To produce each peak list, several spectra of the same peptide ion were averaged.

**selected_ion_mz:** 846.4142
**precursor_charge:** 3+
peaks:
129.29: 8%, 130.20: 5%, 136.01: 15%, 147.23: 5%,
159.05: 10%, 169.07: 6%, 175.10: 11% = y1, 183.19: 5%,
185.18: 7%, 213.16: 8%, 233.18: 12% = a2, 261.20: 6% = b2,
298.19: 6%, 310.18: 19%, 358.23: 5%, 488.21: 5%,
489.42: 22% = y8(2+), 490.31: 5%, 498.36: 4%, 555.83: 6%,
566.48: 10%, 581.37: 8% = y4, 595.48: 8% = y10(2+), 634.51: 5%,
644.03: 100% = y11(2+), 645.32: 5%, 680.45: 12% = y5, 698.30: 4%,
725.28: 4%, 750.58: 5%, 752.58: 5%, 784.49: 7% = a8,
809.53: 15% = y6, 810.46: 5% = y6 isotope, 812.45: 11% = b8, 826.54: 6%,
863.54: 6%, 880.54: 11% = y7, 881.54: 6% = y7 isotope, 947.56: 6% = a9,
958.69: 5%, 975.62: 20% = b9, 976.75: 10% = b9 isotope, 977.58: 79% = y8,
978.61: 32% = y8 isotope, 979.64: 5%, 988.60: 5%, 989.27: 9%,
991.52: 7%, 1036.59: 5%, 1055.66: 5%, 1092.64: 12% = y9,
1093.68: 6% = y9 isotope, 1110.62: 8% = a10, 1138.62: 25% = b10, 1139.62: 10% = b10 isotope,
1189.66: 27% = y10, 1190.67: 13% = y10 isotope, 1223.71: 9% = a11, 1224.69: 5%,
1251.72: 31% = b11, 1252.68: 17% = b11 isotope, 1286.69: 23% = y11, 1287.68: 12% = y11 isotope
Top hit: FLQSAAGHYYLPPDPAEVC(+57.02)VFR 99%
Modified residues: carbamidomethylation on C19 | Calculated monoisotopic mass: 2536.2209 Da | Intensity explained: 73% | Order not fixed by the main ion series: F1-L2, Q3-H8, C19-F21

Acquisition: The sample under study is from Zea mays. Peptides were fragmented with HCD. Fragments were measured at unit resolution, so match them within 0.5 m/z.